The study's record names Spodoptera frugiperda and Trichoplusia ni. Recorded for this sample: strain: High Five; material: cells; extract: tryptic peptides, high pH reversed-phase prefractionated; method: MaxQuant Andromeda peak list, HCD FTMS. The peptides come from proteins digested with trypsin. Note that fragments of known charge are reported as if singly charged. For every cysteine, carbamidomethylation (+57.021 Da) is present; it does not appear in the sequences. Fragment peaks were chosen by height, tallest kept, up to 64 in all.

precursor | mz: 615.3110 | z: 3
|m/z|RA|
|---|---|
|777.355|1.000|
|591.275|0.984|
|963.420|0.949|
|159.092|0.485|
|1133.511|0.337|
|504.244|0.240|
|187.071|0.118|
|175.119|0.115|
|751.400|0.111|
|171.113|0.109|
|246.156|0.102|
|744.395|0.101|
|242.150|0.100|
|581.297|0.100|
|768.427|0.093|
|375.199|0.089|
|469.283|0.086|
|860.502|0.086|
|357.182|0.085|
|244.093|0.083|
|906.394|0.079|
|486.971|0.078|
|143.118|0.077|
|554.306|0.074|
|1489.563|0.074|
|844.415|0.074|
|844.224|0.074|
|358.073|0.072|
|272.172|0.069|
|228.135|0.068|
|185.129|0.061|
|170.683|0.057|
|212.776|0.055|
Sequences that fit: {"VAALNELGLGEWSEEAR": "99%"}
Elemental formula: C80H126N22O28
Theoretical neutral mass: 1842.9112 Da
Precursor mass error: -0.0 ppm
Explained intensity: 86%
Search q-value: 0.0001
Measured neutral mass: 1842.911 Da
Residues whose order the peaks leave open: V1-A2, L4-N5, E6-L7
Peak annotations:
- 143.12: a2
- 159.09: Imm-W
- 171.11: b2
- 175.12: y1
- 185.13: int AL
- 187.07: int GE
- 228.14: int LN
- 242.15: b3
- 244.09: int NE
- 246.16: y2
- 375.20: y3
- 469.28: b5
- 504.24: y4
- 581.30: b6-NH3
- 591.28: y5
- 751.40: b8-NH3
- 768.43: b8
- 777.36: y6
- 906.39: y7
- 963.42: y8
- 1133.51: y10